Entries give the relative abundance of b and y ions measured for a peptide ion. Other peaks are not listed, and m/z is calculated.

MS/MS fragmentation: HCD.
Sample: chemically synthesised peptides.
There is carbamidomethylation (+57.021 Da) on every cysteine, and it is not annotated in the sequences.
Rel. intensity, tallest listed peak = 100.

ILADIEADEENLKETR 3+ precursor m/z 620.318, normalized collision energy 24
227.175 / 29 (b2)
276.167 / 4 (y2)
298.213 / 4 (b3)
405.209 / 2 (y3)
413.239 / 6 (b4)
509.762 / 2 (y8^2+)
526.324 / 1 (b5)
533.304 / 1 (y4)
567.275 / 2 (y9^2+)
602.794 / 9 (y10^2+)
667.315 / 20 (y11^2+)
723.857 / 13 (y12^2+)
781.371 / 20 (y13^2+)
816.889 / 100 (y14^2+)
873.431 / 14 (y15^2+)
1018.516 / 1 (y8)
1133.543 / 1 (y9)
1204.580 / 1 (y10)

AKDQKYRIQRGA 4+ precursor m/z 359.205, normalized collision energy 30
147.076 / 2 (y2)
200.139 / 13 (b2)
315.166 / 25 (b3)
331.198 / 2 (y8^3+)
350.714 / 16 (y6^2+)
412.227 / 4 (y10^3+)
431.236 / 10 (y4)
432.246 / 100 (y7^2+)
448.921 / 3 (b11^3+)
454.925 / 19 (y11^3+)
496.293 / 29 (y8^2+)
544.320 / 10 (y5)
560.323 / 19 (y9^2+)
617.836 / 43 (y10^2+)

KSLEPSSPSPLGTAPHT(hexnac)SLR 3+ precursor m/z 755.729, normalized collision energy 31
175.119 / 4 (y1)
216.134 / 3 (b2)
329.218 / 8 (b3)
457.241 / 21 (y6^2+)
458.261 / 34 (b4)
492.759 / 3 (y7^2+)
505.761 / 4 (b10^2+)
590.814 / 3 (b12^2+)
641.338 / 2 (b13^2+)
676.856 / 11 (b14^2+)
729.378 / 18 (b7)
768.904 / 8 (y13^2+)
793.912 / 8 (b16^2+)
816.421 / 4 (y5)
904.463 / 33 (y16^2+)
913.463 / 100 (b9)
984.511 / 9 (y7)
1085.559 / 8 (y8)
1123.599 / 4 (b11)
1142.580 / 16 (y9)
1255.664 / 3 (y10)
1352.717 / 20 (y11)

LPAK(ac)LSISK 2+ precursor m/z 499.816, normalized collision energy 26
147.113 / 2 (y1)
211.144 / 4 (b2)
234.145 / 4 (y2)
394.747 / 2 (y7^2+)
434.261 / 4 (y4)
443.274 / 100 (y8^2+)
452.287 / 3 (b4)
547.345 / 4 (y5)
565.371 / 1 (b5)
652.403 / 1 (b6)
717.451 / 3 (y6)
788.488 / 12 (y7)
885.540 / 9 (y8)

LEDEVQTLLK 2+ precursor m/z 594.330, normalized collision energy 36
147.113 / 40 (y1)
243.134 / 100 (b2)
260.197 / 45 (y2)
358.161 / 40 (b3)
373.281 / 39 (y3)
474.329 / 68 (y4)
487.203 / 10 (b4)
586.272 / 3 (b5)
602.387 / 49 (y5)
701.456 / 46 (y6)
815.378 / 5 (b7)
830.498 / 27 (y7)
945.525 / 100 (y8)
1074.568 / 39 (y9)

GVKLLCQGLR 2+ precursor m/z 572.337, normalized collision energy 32
157.097 / 5 (b2)
175.119 / 14 (y1)
285.192 / 9 (b3)
288.203 / 2 (y2)
345.224 / 9 (y3)
398.276 / 35 (b4)
430.245 / 5 (y7^2+)
473.283 / 13 (y4)
494.292 / 84 (y8^2+)
511.360 / 11 (b5)
543.826 / 7 (y9^2+)
633.314 / 58 (y5)
671.391 / 3 (b6)
746.398 / 100 (y6)
799.449 / 1 (b7)
859.482 / 93 (y7)
969.555 / 1 (b9)
987.577 / 18 (y8)

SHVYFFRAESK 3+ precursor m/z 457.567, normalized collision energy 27
147.113 / 9 (y1)
225.098 / 99 (b2)
234.145 / 37 (y2)
324.167 / 28 (b3)
434.225 / 3 (y4)
442.735 / 11 (y7^2+)
469.238 / 4 (b7^2+)
487.230 / 5 (b4)
504.756 / 2 (b8^2+)
524.267 / 54 (y8^2+)
569.277 / 32 (b9^2+)
573.801 / 100 (y9^2+)
590.326 / 2 (y5)
612.793 / 10 (b10^2+)
634.298 / 3 (b5)
642.330 / 3 (y10^2+)
737.394 / 8 (y6)
884.462 / 20 (y7)
1047.526 / 6 (y8)

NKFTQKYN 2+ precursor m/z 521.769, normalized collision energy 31
133.061 / 21 (y1)
243.145 / 49 (b2)
296.124 / 24 (y2)
390.214 / 35 (b3)
424.219 / 37 (y3)
455.743 / 26 (b7^2+)
464.748 / 41 (y7^2+)
491.261 / 10 (b4)
552.278 / 21 (y4)
619.320 / 15 (b5)
653.325 / 51 (y5)
747.415 / 13 (b6)
800.394 / 100 (y6)

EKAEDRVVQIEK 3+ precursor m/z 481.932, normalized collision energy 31
147.113 / 35 (y1)
258.145 / 22 (b2)
259.153 / 1 (y4^2+)
276.155 / 14 (y2)
329.182 / 1 (b3)
389.239 / 8 (y3)
436.272 / 10 (y7^2+)
464.248 / 11 (b8^2+)
493.785 / 21 (y8^2+)
517.298 / 4 (y4)
528.278 / 5 (b9^2+)
558.306 / 20 (y9^2+)
584.820 / 7 (b10^2+)
593.825 / 100 (y10^2+)
616.366 / 3 (y5)
657.872 / 3 (y11^2+)
927.489 / 1 (b8)
1055.548 / 1 (b9)

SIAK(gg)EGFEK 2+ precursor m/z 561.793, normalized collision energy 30
147.113 / 9 (y1)
201.123 / 35 (b2)
272.160 / 5 (b3)
276.155 / 5 (y2)
423.224 / 4 (y3)
426.217 / 4 (y6^2+)
461.735 / 35 (y7^2+)
480.245 / 17 (y4)
514.298 / 3 (b4)
518.277 / 7 (y8^2+)
609.288 / 28 (y5)
643.341 / 1 (b5)
851.426 / 24 (y6)
922.463 / 100 (y7)
976.473 / 1 (b8)